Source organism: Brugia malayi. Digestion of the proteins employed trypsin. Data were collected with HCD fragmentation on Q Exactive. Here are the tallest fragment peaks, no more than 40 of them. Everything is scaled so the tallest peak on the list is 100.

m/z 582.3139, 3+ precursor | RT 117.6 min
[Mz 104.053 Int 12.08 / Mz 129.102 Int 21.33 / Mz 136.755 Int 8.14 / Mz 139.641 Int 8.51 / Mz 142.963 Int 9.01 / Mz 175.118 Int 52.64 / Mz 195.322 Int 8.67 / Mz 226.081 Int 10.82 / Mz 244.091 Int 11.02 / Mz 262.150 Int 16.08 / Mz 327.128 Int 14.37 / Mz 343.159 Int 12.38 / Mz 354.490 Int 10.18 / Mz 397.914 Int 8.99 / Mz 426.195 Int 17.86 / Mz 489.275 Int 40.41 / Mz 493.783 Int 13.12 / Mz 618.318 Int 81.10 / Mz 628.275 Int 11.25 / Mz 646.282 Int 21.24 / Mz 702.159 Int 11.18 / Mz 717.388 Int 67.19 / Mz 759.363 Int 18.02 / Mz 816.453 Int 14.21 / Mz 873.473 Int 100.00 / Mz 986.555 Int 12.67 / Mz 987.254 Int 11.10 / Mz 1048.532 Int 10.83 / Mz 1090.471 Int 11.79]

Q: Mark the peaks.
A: 175.12 = y1 +R, 262.15 = y2 +S, 489.28 = y4 +NI, 618.32 = y5 +E, 717.39 = y6 +V, 816.45 = y7 +V, 873.47 = y8 +G, 986.56 = y9 +L, 493.78 = y9++, 646.28 = b7, 759.36 = b8 +I, 628.28 = b7-H2O, 226.08 = int(EN-H2O), 244.09 = int(EN), 343.16 = int(VEN), 104.05 = imm. M

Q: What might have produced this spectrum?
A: MASEAGVILGVVENISR, 0.99

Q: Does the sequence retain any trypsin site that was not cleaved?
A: No missed sites.

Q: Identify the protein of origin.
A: BMA-TLN-1, isoform a (bma-tln-1, A0A0J9Y905), residues 1824 to 1840; it is shared, with other genes numbering 1.

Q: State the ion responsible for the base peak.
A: What appears at m/z 873.473 is y8, namely the last 8 residues (GVVENISR), charge 1+.

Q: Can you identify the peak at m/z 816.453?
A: That peak, m/z 816.453, is y7: the last 7 residues (VVENISR), charge 1+.